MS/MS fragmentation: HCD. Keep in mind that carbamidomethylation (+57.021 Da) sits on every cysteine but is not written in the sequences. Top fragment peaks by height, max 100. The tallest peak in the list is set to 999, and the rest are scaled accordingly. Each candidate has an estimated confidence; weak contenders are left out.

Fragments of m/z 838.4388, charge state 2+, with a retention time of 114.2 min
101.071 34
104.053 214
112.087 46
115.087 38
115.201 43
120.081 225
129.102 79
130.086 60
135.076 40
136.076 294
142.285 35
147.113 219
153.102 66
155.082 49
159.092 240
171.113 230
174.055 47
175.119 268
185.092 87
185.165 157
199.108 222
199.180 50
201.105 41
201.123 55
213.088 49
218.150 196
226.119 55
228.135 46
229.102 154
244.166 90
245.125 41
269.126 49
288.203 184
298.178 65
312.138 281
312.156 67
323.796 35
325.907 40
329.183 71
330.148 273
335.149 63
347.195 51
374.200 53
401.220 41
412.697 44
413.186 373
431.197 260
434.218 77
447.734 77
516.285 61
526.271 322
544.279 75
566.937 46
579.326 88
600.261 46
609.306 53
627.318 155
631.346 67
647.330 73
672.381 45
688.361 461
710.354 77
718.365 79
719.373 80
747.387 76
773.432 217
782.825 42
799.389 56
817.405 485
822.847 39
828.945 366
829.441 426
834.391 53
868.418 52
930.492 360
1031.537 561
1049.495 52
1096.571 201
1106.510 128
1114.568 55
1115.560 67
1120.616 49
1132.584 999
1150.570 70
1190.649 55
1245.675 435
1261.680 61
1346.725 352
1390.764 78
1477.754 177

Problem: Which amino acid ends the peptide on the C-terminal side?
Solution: Lysine, symbol K.

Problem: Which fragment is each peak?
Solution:
147.113 → y1
218.150 → y2
347.195 → y3
631.346 → y6
688.361 → y7
817.405 → y8
930.492 → y9
1031.537 → y10
1132.584 → y11
1245.675 → y12
1346.725 → y13
1477.754 → y14
199.108 → b2
330.148 → b3
431.197 → b4
544.279 → b5
129.102 → y1-H2O
130.086 → y1-NH3
201.123 → y2-NH3
329.183 → y3-H2O
799.389 → y8-H2O
1114.568 → y11-H2O
1115.560 → y11-NH3
312.138 → b3-H2O
413.186 → b4-H2O
526.271 → b5-H2O
627.318 → b6-H2O
171.113 → a2
516.285 → a5
201.105 → int PM-CO
228.135 → int NL
229.102 → int PM
104.053 → imm. M

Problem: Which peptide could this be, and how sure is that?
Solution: TPMTLTTLEGGNLEAK, probability 90%

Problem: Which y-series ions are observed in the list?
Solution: y1, y2, y3, y6, y7, y8, y9, y10, y11, y12, y13 and y14.

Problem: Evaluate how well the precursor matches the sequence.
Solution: From the calculated m/z, 838.4322, an error of +7.9 ppm follows.